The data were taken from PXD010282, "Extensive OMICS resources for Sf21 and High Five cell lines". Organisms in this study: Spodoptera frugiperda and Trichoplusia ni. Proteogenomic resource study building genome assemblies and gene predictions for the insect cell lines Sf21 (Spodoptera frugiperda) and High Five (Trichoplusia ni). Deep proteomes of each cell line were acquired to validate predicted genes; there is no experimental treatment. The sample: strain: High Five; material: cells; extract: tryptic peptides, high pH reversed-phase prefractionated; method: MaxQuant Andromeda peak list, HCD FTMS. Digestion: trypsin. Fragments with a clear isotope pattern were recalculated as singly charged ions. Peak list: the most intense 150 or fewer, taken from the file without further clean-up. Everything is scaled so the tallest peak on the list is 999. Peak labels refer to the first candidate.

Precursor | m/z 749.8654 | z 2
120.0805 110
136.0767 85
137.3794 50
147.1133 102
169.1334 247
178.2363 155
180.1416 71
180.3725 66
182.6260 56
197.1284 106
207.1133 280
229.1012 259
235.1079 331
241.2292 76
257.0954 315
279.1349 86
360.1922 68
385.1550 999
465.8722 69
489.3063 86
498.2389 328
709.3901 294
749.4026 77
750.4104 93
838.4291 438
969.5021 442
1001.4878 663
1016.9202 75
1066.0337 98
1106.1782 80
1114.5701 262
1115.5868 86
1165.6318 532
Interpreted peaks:
  385.1550 b3
  1001.4878 y9
  838.4291 y8
  498.2389 b4
  257.0954 b2
  709.3901 y7
  1114.5701 y10
  229.1012 a2
  147.1133 y1
  489.3063 y5
  136.0767 immonium Y
Possible sequences:
* C(pyrocam)IQLYEGYIASAK [0.75]
Observed mass: 1497.716 Da